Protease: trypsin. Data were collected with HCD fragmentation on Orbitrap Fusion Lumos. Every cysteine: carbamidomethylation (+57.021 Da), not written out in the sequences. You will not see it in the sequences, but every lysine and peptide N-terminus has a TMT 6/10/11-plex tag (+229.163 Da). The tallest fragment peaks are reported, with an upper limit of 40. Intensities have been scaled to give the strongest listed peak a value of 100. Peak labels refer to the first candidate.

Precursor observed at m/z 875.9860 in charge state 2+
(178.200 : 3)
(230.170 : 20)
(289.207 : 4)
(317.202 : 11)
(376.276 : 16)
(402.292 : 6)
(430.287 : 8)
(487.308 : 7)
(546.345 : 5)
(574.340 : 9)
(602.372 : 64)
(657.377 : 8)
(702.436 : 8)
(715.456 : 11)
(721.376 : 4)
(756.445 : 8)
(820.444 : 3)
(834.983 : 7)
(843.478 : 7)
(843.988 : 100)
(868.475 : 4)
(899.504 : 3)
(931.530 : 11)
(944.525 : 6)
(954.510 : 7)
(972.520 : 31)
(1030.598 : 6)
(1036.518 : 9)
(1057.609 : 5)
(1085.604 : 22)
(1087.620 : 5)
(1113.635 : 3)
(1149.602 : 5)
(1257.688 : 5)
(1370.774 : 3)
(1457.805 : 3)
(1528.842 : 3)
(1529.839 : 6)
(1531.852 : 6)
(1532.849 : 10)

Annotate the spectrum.
376.276 y1 +K, 602.372 y3 +PE, 715.456 y4 +I, 931.530 y6 +SE, 1030.598 y7 +V, 317.202 b1 +S, 430.287 b2 +L, 487.308 b3 +G, 574.340 b4 +S, 721.376 b5 +M(ox), 820.444 b6 +V, 1036.518 b8 +SE, 1149.602 b9 +I, 1113.635 y8-CH4SO, 1257.688 y10-CH4SO, 1370.774 y11-CH4SO, 657.377 b5-CH4SO, 756.445 b6-CH4SO, 843.478 b7-CH4SO, 972.520 b8-CH4SO, 1085.604 b9-CH4SO, 289.207 a1, 402.292 a2, 546.345 a4, 843.988 prec-CH4SO++, 230.170 tag ion

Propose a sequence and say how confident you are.
SLGSM(ox)VSEIPEK
Conf.: firm
Other contenders: nothing close